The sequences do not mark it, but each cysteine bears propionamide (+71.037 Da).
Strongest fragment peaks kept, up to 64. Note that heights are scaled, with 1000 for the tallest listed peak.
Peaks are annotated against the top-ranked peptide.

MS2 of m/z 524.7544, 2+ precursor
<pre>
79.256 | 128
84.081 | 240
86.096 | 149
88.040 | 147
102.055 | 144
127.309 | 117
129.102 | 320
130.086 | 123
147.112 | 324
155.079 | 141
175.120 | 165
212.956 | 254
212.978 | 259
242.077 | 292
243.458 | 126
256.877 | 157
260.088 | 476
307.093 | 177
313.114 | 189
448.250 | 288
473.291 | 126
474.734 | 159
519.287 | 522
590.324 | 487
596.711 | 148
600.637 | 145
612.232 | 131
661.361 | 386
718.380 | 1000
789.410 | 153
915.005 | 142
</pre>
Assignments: D immonium = 88.04, y1 = 175.12, b3-H2O = 242.08, b3 = 260.09, b4-H2O = 313.11, y4 = 448.25, y5 = 519.29, y6 = 590.32, y7 = 661.36, y8 = 718.38, y9 = 789.41
Top candidate: GSDAGAAATTAR
Conf.: 0.99
Alternatives: n/a
Molecular formula: C40H69N15O18
Intensity explained: 54%
Bonds covered: 7 of 11
From protein: Short-chain specific acyl-CoA dehydrogenase, mitochondrial (ACADS, Q3ZBF6)
Protein positions: 160-171
Protein's organism: Bos taurus
Neutral mass: 1047.494 Da
Peptide ends: one end was not made by the enzyme

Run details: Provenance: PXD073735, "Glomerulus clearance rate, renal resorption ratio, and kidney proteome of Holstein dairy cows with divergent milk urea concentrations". The sample analysed here came from Bos taurus. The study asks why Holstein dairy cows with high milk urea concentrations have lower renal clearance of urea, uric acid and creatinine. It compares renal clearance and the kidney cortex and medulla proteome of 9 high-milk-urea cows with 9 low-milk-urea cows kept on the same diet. Cleaved with trypsin. The instrument was Q Exactive HF.